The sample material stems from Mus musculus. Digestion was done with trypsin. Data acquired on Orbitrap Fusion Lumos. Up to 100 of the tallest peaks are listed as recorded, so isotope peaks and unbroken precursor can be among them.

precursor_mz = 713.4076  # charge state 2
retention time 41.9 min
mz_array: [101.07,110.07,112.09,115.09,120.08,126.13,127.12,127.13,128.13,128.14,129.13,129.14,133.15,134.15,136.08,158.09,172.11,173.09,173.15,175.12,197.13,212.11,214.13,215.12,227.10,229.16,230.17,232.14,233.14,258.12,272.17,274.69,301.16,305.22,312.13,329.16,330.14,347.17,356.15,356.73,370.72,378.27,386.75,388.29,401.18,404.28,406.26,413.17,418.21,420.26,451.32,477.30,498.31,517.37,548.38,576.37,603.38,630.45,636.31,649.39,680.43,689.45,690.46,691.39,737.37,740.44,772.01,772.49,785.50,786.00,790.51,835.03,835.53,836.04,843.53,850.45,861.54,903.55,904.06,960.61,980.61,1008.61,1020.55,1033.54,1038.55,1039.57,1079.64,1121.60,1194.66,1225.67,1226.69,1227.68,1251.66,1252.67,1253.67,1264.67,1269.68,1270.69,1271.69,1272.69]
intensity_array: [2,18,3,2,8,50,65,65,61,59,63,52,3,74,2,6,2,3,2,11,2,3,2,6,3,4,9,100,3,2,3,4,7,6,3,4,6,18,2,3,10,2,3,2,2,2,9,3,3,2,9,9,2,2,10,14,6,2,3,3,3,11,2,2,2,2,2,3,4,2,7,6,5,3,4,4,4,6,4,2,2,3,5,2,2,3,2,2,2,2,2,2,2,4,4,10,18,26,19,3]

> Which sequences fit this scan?
(+304.21)-TLGLTVNM(+15.99)TR
ID confidence: 95%

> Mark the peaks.
immonium R-NH3 (112.09); reporter (126.13); reporter (127.12); reporter (127.13); reporter (128.13); reporter (128.14); reporter (129.13); reporter (129.14); reporter (133.15); reporter (134.15); y1-NH3 (158.09); y1 (175.12); whole tag (305.22); a1 (378.27); b1 (406.26); a3 (548.38); b3 (576.37); y5 (636.31); b4 (689.45); b4 M+1 (690.46); y6 (737.37); b5-H2O (772.49); b5 (790.51); y7 (850.45); y9 (1020.55)

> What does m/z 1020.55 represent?
m/z 1020.55 = y9; the last 9 residues (LGLTVNMTR), charge 1+.

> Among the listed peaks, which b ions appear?
b1, b3, b4 and b5.

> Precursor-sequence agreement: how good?
That is an error of +1.7 ppm, since the calculated m/z is 713.4064.

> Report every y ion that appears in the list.
y1, y5, y6, y7 and y9.